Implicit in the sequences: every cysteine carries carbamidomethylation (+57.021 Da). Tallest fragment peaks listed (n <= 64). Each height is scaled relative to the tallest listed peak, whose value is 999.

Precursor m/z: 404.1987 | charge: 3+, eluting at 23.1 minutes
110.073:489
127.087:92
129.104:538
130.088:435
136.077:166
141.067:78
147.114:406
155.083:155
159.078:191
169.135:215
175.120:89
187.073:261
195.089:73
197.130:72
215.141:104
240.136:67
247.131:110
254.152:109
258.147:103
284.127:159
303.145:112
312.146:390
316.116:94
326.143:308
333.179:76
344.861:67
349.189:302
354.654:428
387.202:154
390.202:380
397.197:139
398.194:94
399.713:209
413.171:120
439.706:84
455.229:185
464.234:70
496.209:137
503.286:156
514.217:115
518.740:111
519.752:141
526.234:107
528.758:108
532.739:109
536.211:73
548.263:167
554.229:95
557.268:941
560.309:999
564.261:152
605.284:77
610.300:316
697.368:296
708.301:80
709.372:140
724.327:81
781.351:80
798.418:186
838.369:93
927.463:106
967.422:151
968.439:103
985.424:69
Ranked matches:
* PGEETHGLGGEK, 0.99
PTMs: none
Elemental formula: C50H79N15O20
Calculated mass: 1209.5626 Da
Share of listed intensity explained: 71%
Bond coverage: 10 of 11
Protein: Testis-specific Y-encoded-like protein 6 (TSPYL6, Q8N831)
Species: Homo sapiens
Fragment assignments: 110.073 is immonium H, 127.087 is a2, 129.104 is y1-H2O, 130.088 is y1-NH3, 147.114 is y1, 155.083 is b2, 159.078 is int GE-CO, 187.073 is int GE, 195.089 is int HG, 258.147 is y2-H2O, 284.127 is b3, 316.116 is int GEE, 326.143 is b6++, 333.179 is y3, 349.189 is y7++, 354.654 is b7++, 390.202 is y4, 398.194 is prec-H2O+++, 399.713 is y8++, 413.171 is b4, 439.706 is b9++, 455.229 is y9-H2O++, 464.234 is y9++, 496.209 is b5-H2O, 503.286 is y5, 514.217 is b5, 519.752 is y10-H2O++, 528.758 is y10++, 532.739 is b11++, 548.263 is y11-H2O++, 557.268 is y11++, 560.309 is y6, 697.368 is y7, 708.301 is b7, 798.418 is y8, 927.463 is y9

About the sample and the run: The biological material was derived from Homo sapiens. Ion dissociation was performed by HCD.